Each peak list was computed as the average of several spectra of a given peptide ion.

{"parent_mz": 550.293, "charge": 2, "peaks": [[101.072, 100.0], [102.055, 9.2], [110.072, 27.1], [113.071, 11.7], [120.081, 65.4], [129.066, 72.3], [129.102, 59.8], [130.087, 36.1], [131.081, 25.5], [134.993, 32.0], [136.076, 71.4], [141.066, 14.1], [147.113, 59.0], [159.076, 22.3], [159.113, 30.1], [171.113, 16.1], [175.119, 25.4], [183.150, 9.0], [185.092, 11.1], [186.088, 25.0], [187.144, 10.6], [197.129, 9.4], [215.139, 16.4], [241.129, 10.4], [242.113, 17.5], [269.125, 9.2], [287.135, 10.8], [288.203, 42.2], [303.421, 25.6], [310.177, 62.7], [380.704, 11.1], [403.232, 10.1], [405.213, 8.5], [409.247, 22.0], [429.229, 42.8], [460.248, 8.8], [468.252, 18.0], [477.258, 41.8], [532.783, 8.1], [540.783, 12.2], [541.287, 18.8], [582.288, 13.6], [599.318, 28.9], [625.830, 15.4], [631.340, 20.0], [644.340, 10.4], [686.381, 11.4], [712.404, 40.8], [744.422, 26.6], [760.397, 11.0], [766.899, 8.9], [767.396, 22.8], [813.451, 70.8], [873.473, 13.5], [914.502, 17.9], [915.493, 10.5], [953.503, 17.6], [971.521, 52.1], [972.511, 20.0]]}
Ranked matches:
1. GAGTTLW[Trp->Kynurenin]VYK: 0.99
PTMs: oxidation to kynurenine on W7 | Elemental formula: C51H78N12O15 | Explained intensity: 62% | Order not fixed by the main ion series: G1-A2
Peak labels: {"101.072": "a2", "129.066": "b2", "129.102": "y1-H2O", "130.087": "y1-NH3", "131.081": "internal-GT-CO", "136.076": "imm(Y)", "141.066": "internal-GT-H2O", "147.113": "y1", "159.076": "internal-GT", "186.088": "b3", "187.144": "internal-TL-CO", "197.129": "internal-TL-H2O", "215.139": "internal-TL", "269.125": "b4-H2O", "287.135": "b4", "310.177": "y2", "403.232": "internal-LW[Trp->Kynurenin]V", "405.213": "internal-TLW[Trp->Kynurenin]", "409.247": "y3", "477.258": "y8-H2O^2+", "541.287": "prec-H2O^2+", "582.288": "y4-NH3", "599.318": "y4", "712.404": "y5", "813.451": "y6", "914.502": "y7", "915.493": "y7 13C", "971.521": "y8", "972.511": "y8 13C"}

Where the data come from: The sample material stems from Escherichia coli. Tandem mass spectra were obtained by HCD.